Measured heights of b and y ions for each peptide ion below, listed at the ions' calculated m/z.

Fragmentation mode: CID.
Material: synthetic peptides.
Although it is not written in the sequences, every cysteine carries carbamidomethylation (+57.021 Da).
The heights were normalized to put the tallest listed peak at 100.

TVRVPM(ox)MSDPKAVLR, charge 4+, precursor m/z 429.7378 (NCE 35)
175.119 ... 1 <y1>
179.116 ... 1 <b3²⁺>
196.139 ... 1 <y5³⁺>
201.123 ... 3 <b2>
266.833 ... 1 <y7³⁺>
277.176 ... 1 <b5²⁺>
288.203 ... 1 <y2>
293.705 ... 1 <y5²⁺>
295.843 ... 1 <y8³⁺>
342.232 ... 100 <y6²⁺>
350.694 ... 1 <b6²⁺>
357.224 ... 1 <b3>
387.271 ... 1 <y3>
388.535 ... 1 <y10³⁺>
416.214 ... 2 <b7²⁺>
420.214 ... 2 <b11³⁺>
443.261 ... 1 <y8²⁺>
443.893 ... 1 <b12³⁺>
453.909 ... 1 <y12³⁺>
456.293 ... 5 <b4>
458.309 ... 5 <y4>
459.730 ... 2 <b8²⁺>
476.916 ... 1 <b13³⁺>
505.943 ... 24 <y13³⁺>
508.781 ... 4 <y9²⁺>
514.611 ... 1 <b14³⁺>
517.244 ... 89 <b9²⁺>
538.965 ... 2 <y14³⁺>
553.346 ... 1 <b5>
565.770 ... 1 <b10²⁺>
582.299 ... 1 <y10²⁺>
586.404 ... 1 <y5>
629.818 ... 1 <b11²⁺>
630.826 ... 1 <y11²⁺>
665.336 ... 1 <b12²⁺>
680.360 ... 1 <y12²⁺>
683.456 ... 1 <y6>
700.381 ... 2 <b6>
714.871 ... 1 <b13²⁺>
758.410 ... 1 <y13²⁺>
771.413 ... 1 <b14²⁺>
831.422 ... 1 <b7>
885.515 ... 1 <y8>
918.454 ... 1 <b8>
1033.480 ... 1 <b9>

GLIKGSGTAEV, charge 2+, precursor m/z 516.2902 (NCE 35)
171.113 ... 4 <b2>
235.160 ... 1 <b5²⁺>
247.129 ... 5 <y2>
284.197 ... 10 <b3>
318.166 ... 3 <y3>
357.711 ... 1 <b8²⁺>
393.229 ... 4 <b9²⁺>
412.292 ... 6 <b4>
419.214 ... 1 <y4>
431.237 ... 21 <y9²⁺>
457.751 ... 100 <b10²⁺>
469.313 ... 1 <b5>
476.235 ... 4 <y5>
556.345 ... 7 <b6>
563.267 ... 1 <y6>
613.367 ... 4 <b7>
620.289 ... 13 <y7>
714.414 ... 9 <b8>
748.384 ... 17 <y8>
785.452 ... 26 <b9>
861.468 ... 9 <y9>
914.494 ... 27 <b10>

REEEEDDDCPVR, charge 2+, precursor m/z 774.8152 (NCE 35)
274.187 ... 1 <y2>
286.151 ... 2 <b2>
371.240 ... 4 <y3>
381.166 ... 1 <y6²⁺>
415.194 ... 3 <b3>
452.170 ... 1 <b7²⁺>
503.201 ... 1 <y8²⁺>
531.271 ... 100 <y4>
544.236 ... 7 <b4>
567.722 ... 1 <y9²⁺>
632.243 ... 1 <y10²⁺>
638.225 ... 1 <b10²⁺>
646.298 ... 35 <y5>
673.279 ... 6 <b5>
696.765 ... 1 <y11²⁺>
761.325 ... 23 <y6>
788.306 ... 26 <b6>
876.352 ... 6 <y7>
903.333 ... 41 <b7>
1005.394 ... 5 <y8>
1018.360 ... 89 <b8>
1134.437 ... 5 <y9>
1178.390 ... 8 <b9>
1263.479 ... 2 <y10>
1275.443 ... 1 <b10>
1374.511 ... 5 <b11>
1392.522 ... 5 <y11>

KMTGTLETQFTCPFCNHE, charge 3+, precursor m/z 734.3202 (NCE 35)
209.610 ... 1 <b4²⁺>
260.133 ... 4 <b5²⁺>
260.143 ... 4 <b2>
280.100 ... 2 <y4²⁺>
285.119 ... 5 <y2>
361.190 ... 3 <b3>
381.197 ... 1 <b7²⁺>
399.162 ... 19 <y3>
402.161 ... 27 <y6²⁺>
418.212 ... 3 <b4>
482.176 ... 20 <y7²⁺>
519.260 ... 9 <b5>
532.700 ... 12 <y8²⁺>
559.193 ... 31 <y4>
569.284 ... 36 <b10²⁺>
606.234 ... 34 <y9²⁺>
619.808 ... 39 <b11²⁺>
632.344 ... 19 <b6>
670.263 ... 57 <y10²⁺>
699.823 ... 66 <b12²⁺>
706.261 ... 52 <y5>
720.787 ... 26 <y11²⁺>
748.350 ... 4 <b13²⁺>
761.386 ... 11 <b7>
785.308 ... 13 <y12²⁺>
803.314 ... 98 <y6>
821.884 ... 13 <b14²⁺>
841.851 ... 5 <y13²⁺>
862.434 ... 12 <b8>
892.374 ... 9 <y14²⁺>
901.899 ... 7 <b15²⁺>
920.885 ... 2 <y15²⁺>
963.345 ... 100 <y7>
971.409 ... 15 <y16²⁺>
990.492 ... 19 <b9>
1027.450 ... 65 <b17²⁺>
1036.929 ... 21 <y17²⁺>
1064.392 ... 22 <y8>
1137.561 ... 13 <b10>
1211.461 ... 8 <y9>
1238.609 ... 9 <b11>
1339.519 ... 7 <y10>
1398.639 ... 12 <b12>
1495.692 ... 1 <b13>
1642.760 ... 1 <b14>

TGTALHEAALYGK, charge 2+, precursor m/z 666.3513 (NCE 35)
204.134 ... 8 <y2>
260.124 ... 3 <b3>
291.156 ... 1 <b6²⁺>
311.682 ... 1 <y6²⁺>
331.161 ... 5 <b4>
355.677 ... 1 <b7²⁺>
367.198 ... 26 <y3>
376.203 ... 1 <y7²⁺>
426.714 ... 13 <b9²⁺>
444.245 ... 4 <b5>
444.732 ... 24 <y8²⁺>
480.282 ... 13 <y4>
536.793 ... 12 <y10²⁺>
551.319 ... 12 <y5>
564.788 ... 3 <b11²⁺>
581.304 ... 14 <b6>
593.299 ... 1 <b12²⁺>
615.828 ... 6 <y12²⁺>
622.356 ... 24 <y6>
710.347 ... 11 <b7>
751.398 ... 45 <y7>
781.384 ... 9 <b8>
852.421 ... 20 <b9>
888.457 ... 100 <y8>
965.505 ... 34 <b10>
1001.541 ... 27 <y9>
1072.579 ... 9 <y10>
1128.568 ... 26 <b11>
1173.626 ... 2 <y11>
1185.590 ... 9 <b12>
1230.648 ... 1 <y12>

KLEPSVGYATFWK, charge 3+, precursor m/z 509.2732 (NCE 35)
147.113 ... 4 <y1>
167.100 ... 2 <y2²⁺>
186.118 ... 3 <b3²⁺>
242.186 ... 8 <b2>
278.160 ... 8 <b5²⁺>
291.158 ... 9 <y4²⁺>
326.676 ... 10 <y5²⁺>
333.192 ... 13 <y2>
356.205 ... 44 <b7²⁺>
371.229 ... 30 <b3>
408.208 ... 32 <y6²⁺>
436.719 ... 55 <y7²⁺>
437.737 ... 61 <b8²⁺>
468.282 ... 9 <b4>
473.256 ... 100 <b9²⁺>
480.261 ... 35 <y3>
486.253 ... 37 <y8²⁺>
523.779 ... 25 <b10²⁺>
555.314 ... 36 <b5>
578.295 ... 21 <y10²⁺>
581.308 ... 76 <y4>
597.314 ... 17 <b11²⁺>
642.817 ... 19 <y11²⁺>
652.345 ... 61 <y5>
654.382 ... 67 <b6>
690.353 ... 50 <b12²⁺>
699.359 ... 18 <y12²⁺>
711.404 ... 44 <b7>
815.409 ... 19 <y6>
872.430 ... 25 <y7>
874.467 ... 16 <b8>
945.504 ... 5 <b9>
971.499 ... 1 <y8>
1058.531 ... 1 <y9>
1155.583 ... 1 <y10>
1193.620 ... 1 <b11>

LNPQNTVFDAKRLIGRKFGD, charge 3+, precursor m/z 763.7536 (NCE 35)
228.134 ... 1 <b2>
325.187 ... 1 <b3>
338.135 ... 1 <y3>
340.180 ... 1 <y6²⁺>
396.722 ... 1 <y7²⁺>
453.246 ... 1 <b4>
453.264 ... 1 <y8²⁺>
466.230 ... 1 <y4>
531.314 ... 1 <y9²⁺>
567.289 ... 1 <b5>
595.362 ... 1 <y10²⁺>
622.331 ... 1 <y5>
630.880 ... 2 <y11²⁺>
668.336 ... 1 <b6>
679.352 ... 1 <y6>
688.394 ... 100 <y12²⁺>
692.870 ... 1 <b12²⁺>
749.412 ... 1 <b13²⁺>
767.405 ... 1 <b7>
792.436 ... 1 <y7>
805.954 ... 1 <b14²⁺>
811.462 ... 1 <y14²⁺>
834.465 ... 1 <b15²⁺>
861.986 ... 3 <y15²⁺>
905.520 ... 1 <y8>
912.516 ... 1 <b16²⁺>
914.473 ... 1 <b8>
919.008 ... 5 <y16²⁺>
976.563 ... 1 <b17²⁺>
983.037 ... 1 <y17²⁺>
1029.500 ... 1 <b9>
1031.563 ... 41 <y18²⁺>
1061.621 ... 1 <y9>
1078.608 ... 1 <b19²⁺>
1088.585 ... 1 <y19²⁺>
1100.537 ... 1 <b10>
1189.716 ... 1 <y10>
1228.632 ... 1 <b11>
1260.754 ... 1 <y11>
1384.733 ... 1 <b12>

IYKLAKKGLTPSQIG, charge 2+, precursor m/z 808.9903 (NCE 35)
277.155 ... 2 <b2>
317.182 ... 1 <y3>
404.214 ... 1 <y4>
405.250 ... 6 <b3>
423.284 ... 1 <b7²⁺>
501.267 ... 37 <y5>
508.337 ... 1 <b9²⁺>
514.809 ... 1 <y10²⁺>
518.334 ... 22 <b4>
550.327 ... 1 <y11²⁺>
558.861 ... 2 <b10²⁺>
589.371 ... 20 <b5>
602.314 ... 23 <y6>
607.387 ... 3 <b11²⁺>
650.903 ... 2 <b12²⁺>
670.917 ... 20 <y13²⁺>
714.932 ... 66 <b13²⁺>
715.398 ... 66 <y7>
717.466 ... 13 <b6>
752.448 ... 10 <y14²⁺>
771.474 ... 100 <b14²⁺>
772.420 ... 13 <y8>
845.561 ... 15 <b7>
900.515 ... 23 <y9>
902.582 ... 5 <b8>
1015.666 ... 35 <b9>
1028.610 ... 21 <y10>
1099.647 ... 35 <y11>
1116.714 ... 70 <b10>
1212.731 ... 20 <y12>
1213.767 ... 10 <b11>
1300.799 ... 4 <b12>
1340.826 ... 3 <y13>
1428.857 ... 1 <b13>

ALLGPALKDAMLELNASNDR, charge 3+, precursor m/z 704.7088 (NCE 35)
246.114 ... 1 <y4²⁺>
290.146 ... 10 <y2>
298.213 ... 5 <b3>
355.234 ... 5 <b4>
395.196 ... 6 <y7²⁺>
404.189 ... 24 <y3>
440.269 ... 1 <b9²⁺>
452.287 ... 2 <b5>
459.717 ... 3 <y8²⁺>
475.787 ... 1 <b10²⁺>
491.221 ... 66 <y4>
516.259 ... 4 <y9²⁺>
523.324 ... 3 <b6>
541.307 ... 13 <b11²⁺>
562.258 ... 40 <y5>
581.780 ... 3 <y10²⁺>
597.849 ... 18 <b12²⁺>
636.408 ... 9 <b7>
662.371 ... 100 <b13²⁺>
674.812 ... 2 <y12²⁺>
676.301 ... 86 <y6>
718.913 ... 36 <b14²⁺>
738.859 ... 1 <y13²⁺>
764.503 ... 2 <b8>
775.934 ... 40 <b15²⁺>
789.385 ... 28 <y7>
795.401 ... 2 <y14²⁺>
811.453 ... 94 <b16²⁺>
830.920 ... 1 <y15²⁺>
854.969 ... 33 <b17²⁺>
879.446 ... 19 <y16²⁺>
879.530 ... 19 <b9>
907.957 ... 12 <y17²⁺>
911.990 ... 26 <b18²⁺>
918.428 ... 18 <y8>
950.567 ... 7 <b10>
964.499 ... 11 <y18²⁺>
969.504 ... 4 <b19²⁺>
1021.041 ... 1 <y19²⁺>
1031.512 ... 3 <y9>
1081.607 ... 12 <b11>
1162.552 ... 1 <y10>
1194.692 ... 8 <b12>
1323.734 ... 5 <b13>
1436.818 ... 1 <b14>
1550.861 ... 1 <b15>

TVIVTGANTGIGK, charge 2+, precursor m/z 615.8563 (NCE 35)
201.123 ... 21 <b2>
204.134 ... 14 <y2>
295.169 ... 1 <y6²⁺>
314.207 ... 36 <b3>
317.218 ... 5 <y3>
359.198 ... 1 <y8²⁺>
374.240 ... 7 <y4>
409.722 ... 2 <y9²⁺>
413.276 ... 27 <b4>
459.256 ... 2 <y10²⁺>
475.287 ... 9 <y5>
514.324 ... 32 <b5>
515.798 ... 42 <y11²⁺>
565.332 ... 1 <y12²⁺>
571.345 ... 10 <b6>
589.330 ... 17 <y6>
642.382 ... 6 <b7>
660.367 ... 17 <y7>
717.389 ... 90 <y8>
756.425 ... 4 <b8>
818.437 ... 100 <y9>
857.473 ... 6 <b9>
914.494 ... 5 <b10>
917.505 ... 59 <y10>
1027.578 ... 30 <b11>
1030.589 ... 52 <y11>
1084.600 ... 4 <b12>
1129.658 ... 1 <y12>

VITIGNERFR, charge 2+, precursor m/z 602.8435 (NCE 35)
175.119 ... 7 <y1>
213.160 ... 18 <b2>
314.207 ... 23 <b3>
322.187 ... 29 <y2>
361.191 ... 2 <y5²⁺>
389.701 ... 12 <y6²⁺>
427.292 ... 4 <b4>
442.253 ... 1 <b8²⁺>
446.243 ... 26 <y7²⁺>
478.288 ... 61 <y3>
484.313 ... 3 <b5>
496.767 ... 100 <y8²⁺>
553.309 ... 30 <y9²⁺>
607.331 ... 1 <y4>
721.374 ... 6 <y5>
727.398 ... 10 <b7>
778.395 ... 39 <y6>
883.500 ... 23 <b8>
891.480 ... 12 <y7>
992.527 ... 25 <y8>
1030.568 ... 25 <b9>
1105.611 ... 1 <y9>

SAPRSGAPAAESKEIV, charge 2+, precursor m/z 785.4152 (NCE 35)
231.170 ... 1 <y2>
256.129 ... 1 <b3>
360.213 ... 1 <y3>
398.209 ... 1 <b9²⁺>
412.230 ... 2 <b4>
433.728 ... 1 <b10²⁺>
472.258 ... 1 <y9²⁺>
488.308 ... 2 <y4>
498.249 ... 1 <b11²⁺>
499.262 ... 1 <b5>
536.288 ... 1 <y11²⁺>
541.765 ... 2 <b12²⁺>
556.284 ... 2 <b6>
575.340 ... 8 <y5>
579.804 ... 1 <y12²⁺>
605.812 ... 9 <b13²⁺>
627.321 ... 32 <b7>
670.334 ... 93 <b14²⁺>
704.383 ... 5 <y6>
706.381 ... 20 <y14²⁺>
724.374 ... 2 <b8>
726.876 ... 100 <b15²⁺>
741.899 ... 1 <y15²⁺>
775.420 ... 2 <y7>
795.411 ... 10 <b9>
846.457 ... 1 <y8>
866.448 ... 17 <b10>
943.509 ... 10 <y9>
995.490 ... 43 <b11>
1014.547 ... 1 <y10>
1071.568 ... 1 <y11>
1082.522 ... 18 <b12>
1158.600 ... 1 <y12>
1210.617 ... 8 <b13>
1314.701 ... 1 <y13>
1339.660 ... 1 <b14>
1411.754 ... 1 <y14>
1452.744 ... 1 <b15>

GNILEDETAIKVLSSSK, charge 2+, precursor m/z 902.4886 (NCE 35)
285.156 ... 18 <b3>
321.177 ... 10 <y3>
398.240 ... 13 <b4>
408.209 ... 33 <y4>
431.274 ... 1 <y8²⁺>
521.293 ... 41 <y5>
527.282 ... 10 <b5>
581.838 ... 4 <y11²⁺>
592.812 ... 1 <b11²⁺>
620.361 ... 64 <y6>
639.351 ... 9 <y12²⁺>
642.309 ... 9 <b6>
642.346 ... 9 <b12²⁺>
698.888 ... 4 <b13²⁺>
703.872 ... 31 <y13²⁺>
742.404 ... 6 <b14²⁺>
748.456 ... 90 <y7>
760.414 ... 95 <y14²⁺>
771.352 ... 17 <b7>
785.920 ... 3 <b15²⁺>
816.956 ... 25 <y15²⁺>
829.436 ... 4 <b16²⁺>
861.540 ... 63 <y8>
872.400 ... 10 <b8>
873.978 ... 7 <y16²⁺>
932.578 ... 61 <y9>
943.437 ... 17 <b9>
1033.625 ... 72 <y10>
1056.521 ... 38 <b10>
1162.668 ... 82 <y11>
1184.616 ... 4 <b11>
1277.695 ... 100 <y12>
1283.684 ... 52 <b12>
1396.768 ... 28 <b13>
1406.737 ... 92 <y13>
1483.800 ... 9 <b14>
1519.821 ... 27 <y14>
1570.832 ... 6 <b15>
1632.905 ... 1 <y15>
1657.864 ... 4 <b16>

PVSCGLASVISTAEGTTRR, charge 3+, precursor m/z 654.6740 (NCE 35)
197.128 ... 11 <b2>
267.161 ... 1 <y4²⁺>
284.160 ... 9 <b3>
295.672 ... 7 <y5²⁺>
331.220 ... 1 <y2>
360.193 ... 1 <y6²⁺>
395.712 ... 1 <y7²⁺>
432.268 ... 1 <y3>
444.191 ... 7 <b4>
446.236 ... 1 <y8²⁺>
489.752 ... 3 <y9²⁺>
501.213 ... 1 <b5>
533.315 ... 1 <y4>
546.294 ... 4 <y10²⁺>
590.337 ... 12 <y5>
614.297 ... 6 <b6>
639.344 ... 31 <y12²⁺>
674.863 ... 58 <y13²⁺>
685.334 ... 3 <b7>
719.379 ... 1 <y6>
731.405 ... 16 <y14²⁺>
759.915 ... 61 <y15²⁺>
772.366 ... 3 <b8>
790.417 ... 1 <y7>
839.931 ... 100 <y16²⁺>
871.434 ... 1 <b9>
894.451 ... 5 <b18²⁺>
932.981 ... 89 <y18²⁺>
978.496 ... 1 <y9>
984.518 ... 1 <b10>
1172.598 ... 1 <b12>
1243.635 ... 1 <b13>
1277.681 ... 1 <y12>
1372.678 ... 1 <b14>